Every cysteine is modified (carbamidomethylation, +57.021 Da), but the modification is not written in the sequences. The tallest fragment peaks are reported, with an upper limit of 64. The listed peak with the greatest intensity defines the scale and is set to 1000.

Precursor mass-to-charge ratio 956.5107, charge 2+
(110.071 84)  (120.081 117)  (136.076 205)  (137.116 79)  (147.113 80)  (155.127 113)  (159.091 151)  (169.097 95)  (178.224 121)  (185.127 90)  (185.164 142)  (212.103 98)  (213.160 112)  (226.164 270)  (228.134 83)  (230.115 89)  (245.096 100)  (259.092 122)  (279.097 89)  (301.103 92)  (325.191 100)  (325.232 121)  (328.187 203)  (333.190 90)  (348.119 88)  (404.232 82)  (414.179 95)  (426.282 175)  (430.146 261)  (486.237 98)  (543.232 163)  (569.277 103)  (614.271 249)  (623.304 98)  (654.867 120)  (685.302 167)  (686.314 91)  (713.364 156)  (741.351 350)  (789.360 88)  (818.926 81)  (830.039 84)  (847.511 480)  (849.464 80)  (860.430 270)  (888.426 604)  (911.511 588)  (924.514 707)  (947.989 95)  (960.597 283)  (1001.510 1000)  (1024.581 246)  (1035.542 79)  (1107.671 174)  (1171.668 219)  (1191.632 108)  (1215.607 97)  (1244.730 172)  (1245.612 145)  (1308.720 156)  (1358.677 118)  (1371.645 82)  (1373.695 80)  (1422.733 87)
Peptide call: VLDFEHFLPM(ox)LQTVAK(+8) 0.98
PTMs: oxidation on M10 and a heavy SILAC label on K16
Calculated mass: 1911.0056 Da
Precursor error: +0.7 ppm
Cleavages seen: 12 of 15
Protein's organism: Homo sapiens
Order not fixed by the main ion series: V1-L2, F4-E5, P9-M10
Annotation: 1001.510 b8 | 924.514 p-CH4SO++ | 888.426 b7 | 911.511 y8 | 847.511 y8-CH4SO | 741.351 b6 | 960.597 y9-CH4SO | 226.164 y2 | 860.430 a7 | 1024.581 y9 | 1171.668 y10 | 328.187 b3 | 426.282 y4 | 1107.671 y10-CH4SO | 1244.730 y11-CH4SO | 1308.720 y11 | 713.364 a6 | 1245.612 b10 | 185.164 a2 | 325.232 y3 | 654.867 y11++ | 1358.677 b11 | 120.081 imm. F | 155.127 y1 | 213.160 b2 | 245.096 int(PM(ox)) | 486.237 int(PM(ox)LQ) | 623.304 b10++ | 212.103 int(QT-H2O) | 947.989 p-NH3++ | 414.179 int(FEH) | 230.115 int(QT) | 110.071 imm. H | 137.116 y1-H2O

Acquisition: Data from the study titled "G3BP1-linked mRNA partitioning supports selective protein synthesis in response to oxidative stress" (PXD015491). The biological source of the sample is Homo sapiens. The sample: strain: PC-3; material: cells; extract: streptavidin pull-down of APEX-biotinylated proteins; silac mix: light empty-vector APEX control and heavy APEX-G3BP1. Cleavage enzyme: trypsin. Data were collected with HCD fragmentation on Orbitrap Fusion Lumos.